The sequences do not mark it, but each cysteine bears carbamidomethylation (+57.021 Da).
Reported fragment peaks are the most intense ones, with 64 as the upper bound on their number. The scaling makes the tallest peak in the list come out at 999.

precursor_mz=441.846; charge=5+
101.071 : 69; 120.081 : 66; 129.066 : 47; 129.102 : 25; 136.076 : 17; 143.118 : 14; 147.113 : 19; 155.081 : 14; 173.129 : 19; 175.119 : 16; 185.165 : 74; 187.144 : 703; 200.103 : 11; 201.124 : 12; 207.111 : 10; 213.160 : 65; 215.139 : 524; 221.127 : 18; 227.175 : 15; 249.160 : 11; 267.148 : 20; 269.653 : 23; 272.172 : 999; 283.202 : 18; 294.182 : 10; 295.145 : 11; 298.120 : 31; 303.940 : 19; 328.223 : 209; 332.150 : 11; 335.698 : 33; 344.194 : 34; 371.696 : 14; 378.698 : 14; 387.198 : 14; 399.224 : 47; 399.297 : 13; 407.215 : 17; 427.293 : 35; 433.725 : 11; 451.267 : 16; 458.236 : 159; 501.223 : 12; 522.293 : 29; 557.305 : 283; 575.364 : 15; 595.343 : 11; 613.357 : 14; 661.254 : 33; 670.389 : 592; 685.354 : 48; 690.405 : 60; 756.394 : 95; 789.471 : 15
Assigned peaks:
129.102  y1-H2O
147.113  y1
407.215  y8++
371.696  y7++
ID: KSAVADKHELLSLASSNHLGK
Reliability: uncertain
Neutral mass: 2204.194 Da
Likely interfering peptide: TLLVADPR (2+), giving y1 175.119, b2 215.139, y2 272.172, b3 328.223, y3 387.198, b4 427.293, y4 458.236, y5 557.305, b6 613.357, y6 670.389

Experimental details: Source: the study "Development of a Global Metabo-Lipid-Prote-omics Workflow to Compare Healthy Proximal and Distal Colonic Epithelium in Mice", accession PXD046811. The analysed material came from Mus musculus. Recorded for this sample: genotype: wild type; health: healthy. The peptides result from digestion with trypsin. Which instrument and fragmentation? Q Exactive HF-X and HCD.